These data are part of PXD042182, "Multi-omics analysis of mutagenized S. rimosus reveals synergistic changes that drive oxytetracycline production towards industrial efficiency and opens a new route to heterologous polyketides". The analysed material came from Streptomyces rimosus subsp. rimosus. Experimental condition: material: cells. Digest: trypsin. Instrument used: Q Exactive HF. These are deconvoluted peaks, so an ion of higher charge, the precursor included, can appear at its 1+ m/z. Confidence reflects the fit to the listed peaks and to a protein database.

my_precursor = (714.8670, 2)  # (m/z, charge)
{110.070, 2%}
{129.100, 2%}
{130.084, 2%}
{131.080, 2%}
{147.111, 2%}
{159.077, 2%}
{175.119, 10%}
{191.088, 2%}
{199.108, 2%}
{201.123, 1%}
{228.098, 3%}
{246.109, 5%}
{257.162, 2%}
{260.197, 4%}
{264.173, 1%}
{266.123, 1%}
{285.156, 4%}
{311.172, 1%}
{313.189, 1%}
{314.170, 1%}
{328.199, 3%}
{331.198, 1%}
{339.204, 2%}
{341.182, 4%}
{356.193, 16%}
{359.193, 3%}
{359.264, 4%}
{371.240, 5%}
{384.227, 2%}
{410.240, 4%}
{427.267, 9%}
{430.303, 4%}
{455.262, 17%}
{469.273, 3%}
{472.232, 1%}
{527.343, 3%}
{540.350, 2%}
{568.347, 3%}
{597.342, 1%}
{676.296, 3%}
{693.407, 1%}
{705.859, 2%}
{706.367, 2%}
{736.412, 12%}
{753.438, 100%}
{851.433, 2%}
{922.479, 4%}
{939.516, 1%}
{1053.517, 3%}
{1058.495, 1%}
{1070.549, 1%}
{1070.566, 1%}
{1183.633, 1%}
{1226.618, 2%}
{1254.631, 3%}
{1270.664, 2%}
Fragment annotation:
y1 +R	175.119
y3 +PV	371.240
y4 +R	527.343
y6 +PE	753.438
y8 +AD	939.516
y9 +M	1070.549
y10 +L	1183.633
y11 +S	1270.664
b2 +SA	159.077
b3 +S	246.109
b4 +L	359.193
b7 +MAD	676.296
b10 +PER	1058.495
b12 +PV	1254.631
y2-NH3	257.162
y6-NH3	736.412
y7-NH3	851.433
y8-NH3	922.479
y9-NH3	1053.517
b3-H2O	228.098
b4-H2O	341.182
a2	131.080
a4	331.198
a12	1226.618
p-H2O^2+	705.859
internal SL	201.123
p-H2O^2+ 13C	706.367
Best match: SASLMADPERPVR
Chance of being right: 99%
PTMs: none; Molecular formula: C59H101N19O20S; Matched intensity: 64%; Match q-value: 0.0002; Species: Streptomyces rimosus; Residues whose order the peaks leave open: S1-A2, A6-D7, P8-E9, P11-V12